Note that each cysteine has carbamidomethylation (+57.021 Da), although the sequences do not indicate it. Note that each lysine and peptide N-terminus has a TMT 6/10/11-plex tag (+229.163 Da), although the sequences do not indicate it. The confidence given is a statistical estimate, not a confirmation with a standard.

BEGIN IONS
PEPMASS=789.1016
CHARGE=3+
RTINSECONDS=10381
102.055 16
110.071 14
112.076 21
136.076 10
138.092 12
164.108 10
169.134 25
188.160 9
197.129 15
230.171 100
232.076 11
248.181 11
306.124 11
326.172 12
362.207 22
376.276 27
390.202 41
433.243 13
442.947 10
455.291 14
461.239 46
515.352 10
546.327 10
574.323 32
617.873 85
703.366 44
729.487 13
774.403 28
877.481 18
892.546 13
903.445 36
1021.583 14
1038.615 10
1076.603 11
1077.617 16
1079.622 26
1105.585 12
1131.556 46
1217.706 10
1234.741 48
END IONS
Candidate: CAIEAELDPVEYTLRK [high, 99%]
Molecular formula: C99[13C]8H175N23[15N]2O32S | Bond coverage: 10 of 15 | Protein's organism: Mus musculus
Fragment matches: 102.06 imm E | 136.08 imm Y | 169.13 internal PV-CO | 197.13 internal PV | 230.17 whole tag | 326.17 internal LDP | 362.21 a1 | 376.28 y1 | 390.20 b1 | 433.24 a2 | 455.29 y5++ | 461.24 b2 | 515.35 y2-NH3 | 546.33 a3 | 574.32 b3 | 617.87 y8++ | 703.37 b4 | 729.49 y4-NH3 | 774.40 b5 | 892.55 y5-NH3 | 903.45 b6 | 1021.58 y6-NH3 | 1038.62 y6 | 1131.56 b8 | 1217.71 y8-NH3 | 1234.74 y8

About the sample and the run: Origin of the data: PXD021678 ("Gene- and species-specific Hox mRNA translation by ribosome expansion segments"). Material from Mus musculus was analysed. 4xS1m aptamer RNA affinity pulldown from cryomilled lysates, RNase A elution, reduction/alkylation, trypsin digestion, C18 desalting, TMT 6plex labelling; nano-UPLC C18 180 min gradient, Orbitrap Elite data-dependent top-15 HCD. Conditions of this sample: strain: C3H/10T1/2; material: cell lysate; extract: 4xS1m aptamer RNA pulldown, RNase A eluate. The protease used was trypsin. Tandem mass spectra were obtained on LTQ Orbitrap Elite by means of HCD fragmentation.